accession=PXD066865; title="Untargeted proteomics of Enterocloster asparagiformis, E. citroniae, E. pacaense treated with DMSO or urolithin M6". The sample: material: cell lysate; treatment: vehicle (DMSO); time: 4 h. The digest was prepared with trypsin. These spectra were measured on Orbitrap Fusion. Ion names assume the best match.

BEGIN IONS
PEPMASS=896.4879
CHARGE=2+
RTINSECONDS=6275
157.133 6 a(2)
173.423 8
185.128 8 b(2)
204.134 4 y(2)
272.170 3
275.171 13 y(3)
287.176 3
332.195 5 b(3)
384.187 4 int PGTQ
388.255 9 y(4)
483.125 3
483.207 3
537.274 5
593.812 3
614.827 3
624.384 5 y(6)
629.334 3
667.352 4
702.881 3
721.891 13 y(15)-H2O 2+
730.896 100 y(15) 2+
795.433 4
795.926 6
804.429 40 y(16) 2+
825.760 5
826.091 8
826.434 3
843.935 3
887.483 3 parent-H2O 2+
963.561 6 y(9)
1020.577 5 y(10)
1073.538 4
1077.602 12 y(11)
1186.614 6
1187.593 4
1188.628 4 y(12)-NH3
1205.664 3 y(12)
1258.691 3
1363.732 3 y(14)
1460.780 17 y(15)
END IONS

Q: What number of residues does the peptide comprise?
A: 18 residues in total.

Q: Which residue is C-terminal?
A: K, that is, lysine.

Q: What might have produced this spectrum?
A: AIFPGTQGGPLEHVIAGK, 99%

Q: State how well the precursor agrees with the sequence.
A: The m/z should be 896.4912 in theory, so the error is -3.7 ppm.

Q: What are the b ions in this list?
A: b2 and b3.

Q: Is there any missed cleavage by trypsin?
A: It has none.